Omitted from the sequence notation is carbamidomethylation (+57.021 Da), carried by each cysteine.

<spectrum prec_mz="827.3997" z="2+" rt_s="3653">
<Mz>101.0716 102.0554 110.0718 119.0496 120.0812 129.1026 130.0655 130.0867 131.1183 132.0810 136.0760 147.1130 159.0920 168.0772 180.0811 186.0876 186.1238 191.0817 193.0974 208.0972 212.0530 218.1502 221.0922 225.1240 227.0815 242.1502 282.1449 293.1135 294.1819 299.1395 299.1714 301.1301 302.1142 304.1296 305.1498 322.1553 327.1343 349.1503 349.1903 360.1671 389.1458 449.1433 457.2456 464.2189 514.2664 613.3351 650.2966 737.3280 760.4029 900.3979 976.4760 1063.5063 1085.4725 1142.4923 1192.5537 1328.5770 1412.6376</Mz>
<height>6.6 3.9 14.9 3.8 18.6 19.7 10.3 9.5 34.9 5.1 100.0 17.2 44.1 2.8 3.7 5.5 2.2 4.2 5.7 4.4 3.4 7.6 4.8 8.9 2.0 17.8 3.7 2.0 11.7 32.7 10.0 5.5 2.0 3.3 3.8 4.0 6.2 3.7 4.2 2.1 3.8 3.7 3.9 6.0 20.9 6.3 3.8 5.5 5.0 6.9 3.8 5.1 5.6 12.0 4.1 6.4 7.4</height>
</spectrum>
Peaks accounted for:
mz,ion
101.0716,imm(Q)
102.0554,imm(E)
120.0812,imm(F)
129.1026,y1-H2O
130.0867,y1-NH3
136.0760,imm(Y)
147.1130,y1
186.0876,QG internal
193.0974,GY-CO internal
221.0922,GY internal
225.1240,b2-NH3
242.1502,b2
282.1449,b3-NH3
293.1135,YE internal
294.1819,y2
299.1714,b3
349.1503,QGY internal
457.2456,y3
514.2664,y4
613.3351,y5
760.4029,y6
976.4760,y8
1063.5063,y9
1192.5537,y10
1412.6376,y12
Peptide call: LQGYESTDFVGYFK
Probability correct: 99%
Next best: none found
Mods: none | Chemical formula: C78H108N16O24 | Theoretical neutral mass: 1652.7722 Da | Error: +7.6 ppm | Backbone bonds with an ion: 11 of 13 | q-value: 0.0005 | Protein match: Scinderin (SCIN, A0A3Q2KS36) | Position in protein: 99-112 | Taxon: Equus caballus | Observed mass: 1652.785 Da | Termini: one end was not made by the enzyme

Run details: Taxonomy: Equus caballus. Synovial fluid treated with hyaluronidase and filtered; native or ProteoMiner-depleted; trypsin (plus Lys-C for depleted) digestion; nanoLC Q Exactive, 60, 90 or 120 min gradients. Recorded for this sample: material: synovial fluid; extract: ProteoMiner depleted. The proteins had been digested by trypsin. Spectra were acquired on Q Exactive.